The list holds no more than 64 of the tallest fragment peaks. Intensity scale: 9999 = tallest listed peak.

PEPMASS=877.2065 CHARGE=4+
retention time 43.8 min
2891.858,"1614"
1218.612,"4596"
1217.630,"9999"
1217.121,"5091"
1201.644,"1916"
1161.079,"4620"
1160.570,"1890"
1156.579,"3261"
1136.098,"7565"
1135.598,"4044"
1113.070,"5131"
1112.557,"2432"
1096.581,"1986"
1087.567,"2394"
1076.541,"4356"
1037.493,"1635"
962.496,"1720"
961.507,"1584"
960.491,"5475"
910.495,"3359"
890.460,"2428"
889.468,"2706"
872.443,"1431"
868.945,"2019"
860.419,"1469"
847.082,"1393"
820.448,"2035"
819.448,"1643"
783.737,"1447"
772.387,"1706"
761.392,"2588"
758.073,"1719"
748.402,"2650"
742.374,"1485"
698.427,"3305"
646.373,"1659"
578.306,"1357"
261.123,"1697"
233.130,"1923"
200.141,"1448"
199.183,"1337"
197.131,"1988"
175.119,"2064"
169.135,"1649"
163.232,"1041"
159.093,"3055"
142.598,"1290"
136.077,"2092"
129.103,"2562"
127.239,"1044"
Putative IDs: {"RLLDSIPDWVSPGSNRNEDPALIAQDWATIR": "good"}
Mods: none; Mass error: +6.2 ppm; Measured neutral mass: 3504.797 Da
Ion assignments:
mz,ion
159.09,immonium W
175.12,y1
646.37,y5
698.43,b6
761.39,y6
872.44,y7-NH3
889.47,y7
910.50,b8
960.49,y8
1076.54,b19++
1096.58,b9
1112.56,y20++
1160.57,b21++
1161.08,b21++ M+1
1217.12,b22++
1217.63,b22++ M+1

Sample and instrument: Protein cleavage by trypsin. Precursors were fragmented using HCD; instrument: Orbitrap Exploris 480.